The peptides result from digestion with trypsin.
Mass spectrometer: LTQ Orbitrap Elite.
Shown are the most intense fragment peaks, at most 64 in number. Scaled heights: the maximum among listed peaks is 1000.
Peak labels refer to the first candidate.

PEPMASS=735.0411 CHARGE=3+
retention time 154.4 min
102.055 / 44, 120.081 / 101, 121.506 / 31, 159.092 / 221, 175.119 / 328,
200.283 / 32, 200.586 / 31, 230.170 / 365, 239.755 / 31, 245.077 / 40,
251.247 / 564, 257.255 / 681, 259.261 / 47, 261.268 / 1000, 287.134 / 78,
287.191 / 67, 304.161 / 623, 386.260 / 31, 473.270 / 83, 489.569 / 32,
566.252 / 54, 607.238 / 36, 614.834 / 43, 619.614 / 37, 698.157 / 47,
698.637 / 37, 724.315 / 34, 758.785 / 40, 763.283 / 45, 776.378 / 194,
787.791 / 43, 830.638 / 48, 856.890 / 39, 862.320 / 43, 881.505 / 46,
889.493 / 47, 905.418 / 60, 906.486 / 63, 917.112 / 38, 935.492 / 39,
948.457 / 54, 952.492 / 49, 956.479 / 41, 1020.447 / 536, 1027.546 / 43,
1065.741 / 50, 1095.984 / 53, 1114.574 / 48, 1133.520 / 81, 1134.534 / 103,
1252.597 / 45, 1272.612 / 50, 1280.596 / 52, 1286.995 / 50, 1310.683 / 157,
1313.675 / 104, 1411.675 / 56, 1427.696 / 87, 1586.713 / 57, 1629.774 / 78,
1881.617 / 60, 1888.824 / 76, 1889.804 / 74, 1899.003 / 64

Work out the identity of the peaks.
304.161,y2
1020.447,b7
230.170,whole tag
175.119,y1
159.092,W immonium
776.378,b5
120.081,F immonium
473.270,b2
1133.520,b8
287.134,y2-NH3
287.191,b1
906.486,y5-NH3
905.418,b6
566.252,y4
1280.596,b9
1252.597,a9
102.055,E immonium

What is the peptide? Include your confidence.
(tmt)-GWTSDEDLFK(tmt)FDER
Probability: 0.99

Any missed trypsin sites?
1 skipped, after K10.